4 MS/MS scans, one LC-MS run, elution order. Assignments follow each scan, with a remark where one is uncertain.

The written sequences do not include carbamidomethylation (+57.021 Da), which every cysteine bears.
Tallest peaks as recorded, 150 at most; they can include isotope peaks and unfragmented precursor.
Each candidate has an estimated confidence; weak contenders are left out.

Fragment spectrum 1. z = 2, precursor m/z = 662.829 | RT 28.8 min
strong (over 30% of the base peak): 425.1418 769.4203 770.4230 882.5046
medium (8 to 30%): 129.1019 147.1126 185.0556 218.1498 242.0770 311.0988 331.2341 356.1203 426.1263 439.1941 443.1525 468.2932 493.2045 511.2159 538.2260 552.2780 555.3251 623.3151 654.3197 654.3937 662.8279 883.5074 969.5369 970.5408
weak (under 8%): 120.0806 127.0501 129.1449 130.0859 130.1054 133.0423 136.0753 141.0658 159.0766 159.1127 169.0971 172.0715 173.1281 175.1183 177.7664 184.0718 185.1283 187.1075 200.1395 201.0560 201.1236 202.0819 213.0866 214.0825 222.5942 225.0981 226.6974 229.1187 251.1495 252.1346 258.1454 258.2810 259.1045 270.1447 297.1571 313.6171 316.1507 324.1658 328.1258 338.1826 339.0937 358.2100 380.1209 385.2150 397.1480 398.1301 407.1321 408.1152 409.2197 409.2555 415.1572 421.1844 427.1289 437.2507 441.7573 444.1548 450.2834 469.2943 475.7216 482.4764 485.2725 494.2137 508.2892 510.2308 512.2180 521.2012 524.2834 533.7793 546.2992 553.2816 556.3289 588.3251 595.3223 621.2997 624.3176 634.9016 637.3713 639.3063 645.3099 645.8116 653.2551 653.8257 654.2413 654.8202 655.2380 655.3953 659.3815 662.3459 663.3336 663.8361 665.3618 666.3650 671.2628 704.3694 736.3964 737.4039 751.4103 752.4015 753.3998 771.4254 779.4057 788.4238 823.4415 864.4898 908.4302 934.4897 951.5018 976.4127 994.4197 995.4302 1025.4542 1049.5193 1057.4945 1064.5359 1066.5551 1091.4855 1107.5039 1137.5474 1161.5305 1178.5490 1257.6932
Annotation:
769.4203: y7
425.1418: b5-H2O
770.4230: y7 iso1
882.5046: y8
555.3251: y5
443.1525: b5
969.5369: y9
654.3937: y6
356.1203: b4
426.1263: b5-NH3
242.0770: b3-NH3
185.0556: b2-NH3
147.1126: y1
883.5074: y8 iso1
218.1498: y2
439.1941: int. DVSH
129.1019: y1-H2O
662.8279: prec++
468.2932: y4
654.3197: prec-NH3++
970.5408: y9 iso1
331.2341: y3
538.2260: b6-H2O
130.0859: y1-NH3
556.3289: y5 iso1
655.3953: y6 iso1
1107.5039: b11
338.1826: int. SHL
202.0819: b2
752.4015: y7-NH3
654.2413: b7-NH3
751.4103: y7-H2O
653.2551: b7-H2O
415.1572: a5
409.2197: int. SHLA
339.0937: b4-NH3
976.4127: b10-H2O
653.8257: prec-H2O++
172.0715: int. NG
444.1548: b5 iso1
994.4197: b10
771.4254: y7 iso2
187.1075: int. VS
328.1258: a4
201.1236: y2-NH3
663.8361: prec++ iso2
663.3336: prec++ iso1
671.2628: b7
437.2507: int. VSHL
753.3998: y7-NH3 iso1
324.1658: int. VSH
1178.5490: b12
427.1289: b5-NH3 iso1
251.1495: int. HL
316.1507: int. SID
441.7573: y8++
995.4302: b10 iso1
1066.5551: y10
450.2834: y4-H2O
184.0718: b2-H2O
485.2725: y9++
654.8202: prec-NH3++ iso1
225.0981: int. SH
200.1395: y2-H2O
469.2943: y4 iso1
259.1045: b3
1049.5193: y10-NH3
864.4898: y8-H2O
159.1127: int. VS-CO
637.3713: y6-NH3
130.1054: y1-H2O iso1
533.7793: y10++
385.2150: y7++
185.1283: int. LA
169.0971: int. VS-H2O
229.1187: int. ID
Plausible peptides:
1. SNGN(-nh3)SIDVSHLAK	75%

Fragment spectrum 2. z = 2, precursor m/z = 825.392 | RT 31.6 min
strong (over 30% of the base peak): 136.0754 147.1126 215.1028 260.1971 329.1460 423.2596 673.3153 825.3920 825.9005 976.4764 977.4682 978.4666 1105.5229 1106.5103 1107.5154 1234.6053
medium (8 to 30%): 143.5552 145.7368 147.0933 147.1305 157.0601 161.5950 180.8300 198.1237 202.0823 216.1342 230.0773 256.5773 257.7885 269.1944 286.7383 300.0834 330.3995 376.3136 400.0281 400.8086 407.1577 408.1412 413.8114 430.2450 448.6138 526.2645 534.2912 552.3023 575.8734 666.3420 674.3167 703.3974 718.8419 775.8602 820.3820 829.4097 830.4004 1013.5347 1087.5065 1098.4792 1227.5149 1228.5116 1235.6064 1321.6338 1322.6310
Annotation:
147.1126: y1
136.0754: imm. Y
1106.5103: y8
977.4682: y7
260.1971: y2
825.3920: prec++
215.1028: b2
1234.6053: y9
329.1460: b3
423.2596: y3
673.3153: b6
978.4666: y7 iso1
1107.5154: y8 iso1
825.9005: prec++ iso1
830.4004: y6
1321.6338: y10
1228.5116: b10 iso1
216.1342: int. SK
775.8602: y12++
1322.6310: y10 iso1
1098.4792: b9
1227.5149: b10
1235.6064: y9 iso1
202.0823: int. NS
674.3167: b6 iso1
526.2645: b5-H2O
534.2912: y4-H2O
230.0773: int. DN
820.3820: b7
408.1412: int. YDQ(deam)
552.3023: y4
198.1237: int. SK-H2O
Plausible peptides:
1. VDNSKEFYDQ(deam)YLK	99%
Elemental formula: C75H108N16O26; Monoisotopic mass: 1648.7621 Da; Share of listed intensity explained: 70%

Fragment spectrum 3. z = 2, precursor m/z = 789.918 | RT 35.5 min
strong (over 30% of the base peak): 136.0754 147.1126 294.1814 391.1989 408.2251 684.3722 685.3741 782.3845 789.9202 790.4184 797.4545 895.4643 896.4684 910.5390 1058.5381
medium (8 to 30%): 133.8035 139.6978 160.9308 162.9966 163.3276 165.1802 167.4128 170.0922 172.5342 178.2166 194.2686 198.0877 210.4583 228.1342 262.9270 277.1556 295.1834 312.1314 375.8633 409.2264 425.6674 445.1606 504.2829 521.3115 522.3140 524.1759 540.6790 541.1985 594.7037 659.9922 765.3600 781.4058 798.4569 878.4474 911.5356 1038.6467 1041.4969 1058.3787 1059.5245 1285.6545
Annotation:
294.1814: y2
789.9202: prec++
684.3722: y5
408.2251: y3
895.4643: b8
782.3845: b7
790.4184: prec++ iso1
147.1126: y1
910.5390: y7
685.3741: y5 iso1
391.1989: y3-NH3
797.4545: y6
136.0754: imm. Y
896.4684: b8 iso1
1058.5381: b9
198.0877: b2
798.4569: y6 iso1
781.4058: prec-NH3++
228.1342: int. LN
541.1985: b5
312.1314: b3
524.1759: b5-NH3
878.4474: b8-NH3
1038.6467: y8
911.5356: y7 iso1
521.3115: y4
1285.6545: b11
1041.4969: b9-NH3
277.1556: y2-NH3
504.2829: y4-NH3
409.2264: y3 iso1
170.0922: a2
765.3600: b7-NH3
295.1834: y2 iso1
Plausible peptides:
1. (+26)-NGNNDKLIYLNFK	85%
Monoisotopic mass: 1577.8202 Da; Share of listed intensity explained: 80%

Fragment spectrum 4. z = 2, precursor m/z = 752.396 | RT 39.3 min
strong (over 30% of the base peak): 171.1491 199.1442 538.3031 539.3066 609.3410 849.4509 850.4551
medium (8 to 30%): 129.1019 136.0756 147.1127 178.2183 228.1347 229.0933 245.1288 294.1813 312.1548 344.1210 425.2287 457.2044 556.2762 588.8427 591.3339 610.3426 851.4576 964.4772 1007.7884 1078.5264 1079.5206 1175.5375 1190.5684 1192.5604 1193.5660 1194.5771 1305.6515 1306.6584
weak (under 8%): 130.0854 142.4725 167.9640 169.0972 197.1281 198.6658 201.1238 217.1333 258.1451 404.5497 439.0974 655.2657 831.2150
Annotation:
538.3031: y4
849.4509: y7
171.1491: a2
199.1442: b2
850.4551: y7 iso1
609.3410: y5
539.3066: y4 iso1
1192.5604: y10
294.1813: y2
147.1127: y1
129.1019: y1-H2O
228.1347: int. IN
964.4772: y8
1305.6515: y11
312.1548: int. PE(me)A
344.1210: int. NND
1193.5660: y10 iso1
1306.6584: y11 iso1
851.4576: y7 iso2
610.3426: y5 iso1
1079.5206: y9 iso1
229.0933: int. NN
245.1288: int. PF
1078.5264: y9
1194.5771: y10 iso2
1175.5375: y10-NH3
556.2762: int. PE(me)APF
457.2044: int. INND
425.2287: y7++
169.0972: int. AP
217.1333: int. PF-CO
130.0854: y1-NH3
Plausible peptides:
1. VVINNDPE(me)APFFK	90%
Elemental formula: C71H106N16O20; Monoisotopic mass: 1502.7769 Da; Share of listed intensity explained: 86%

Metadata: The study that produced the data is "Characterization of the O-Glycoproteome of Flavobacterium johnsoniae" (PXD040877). Organism of origin: Flavobacterium johnsoniae UW101. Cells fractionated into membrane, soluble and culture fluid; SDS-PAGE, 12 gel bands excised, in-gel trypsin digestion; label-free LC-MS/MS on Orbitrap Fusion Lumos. Recorded for this sample: strain: UW101; extract: SDS-PAGE gel bands, trypsin digest. Proteolysis was carried out with trypsin. Mass spectrometer used: Orbitrap Fusion Lumos.